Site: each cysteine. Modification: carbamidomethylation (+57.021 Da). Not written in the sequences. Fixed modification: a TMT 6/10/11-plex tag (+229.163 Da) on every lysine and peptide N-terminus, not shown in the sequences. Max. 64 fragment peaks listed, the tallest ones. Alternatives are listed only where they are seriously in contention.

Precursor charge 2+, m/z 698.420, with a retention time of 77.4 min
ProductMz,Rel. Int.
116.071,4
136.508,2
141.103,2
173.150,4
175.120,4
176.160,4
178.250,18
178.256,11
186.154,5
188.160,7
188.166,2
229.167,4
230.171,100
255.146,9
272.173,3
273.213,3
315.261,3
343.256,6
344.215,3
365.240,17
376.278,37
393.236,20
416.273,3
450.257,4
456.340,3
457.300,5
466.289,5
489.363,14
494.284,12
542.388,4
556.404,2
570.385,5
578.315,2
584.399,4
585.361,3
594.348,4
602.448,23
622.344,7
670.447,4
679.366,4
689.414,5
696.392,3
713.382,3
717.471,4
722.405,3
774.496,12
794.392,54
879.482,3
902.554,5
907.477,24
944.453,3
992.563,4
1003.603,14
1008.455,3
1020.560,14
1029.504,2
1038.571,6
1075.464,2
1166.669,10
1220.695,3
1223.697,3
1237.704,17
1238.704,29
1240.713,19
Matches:
  YTQGDLIK, 99%
Share of listed intensity explained: 61% | Organism: Desulfitobacterium hafniense | Observed mass: 1394.825 Da | Stretches of unproven order: none
What each peak is:
intact tag: 230.17
b(5): 794.39
y(1): 376.28
b(6): 907.48
y(3): 602.45
b(1): 393.24
a(1): 365.24
y(7): 1003.60
y(2): 489.36
b(7): 1020.56
y(5): 774.50
b(2): 494.28
b(3): 622.34
y(6): 902.55
a(2): 466.29
p-H2O^2: 689.41
y(4): 717.47
b(4): 679.37
a(7): 992.56
a(3): 594.35
a(6): 879.48

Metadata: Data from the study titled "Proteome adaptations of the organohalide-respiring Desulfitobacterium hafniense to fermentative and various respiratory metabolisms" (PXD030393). The sample was sourced from Desulfitobacterium hafniense DCB-2. Peptides were generated by digestion with trypsin. Precursors were fragmented using HCD; instrument: Orbitrap Fusion Lumos.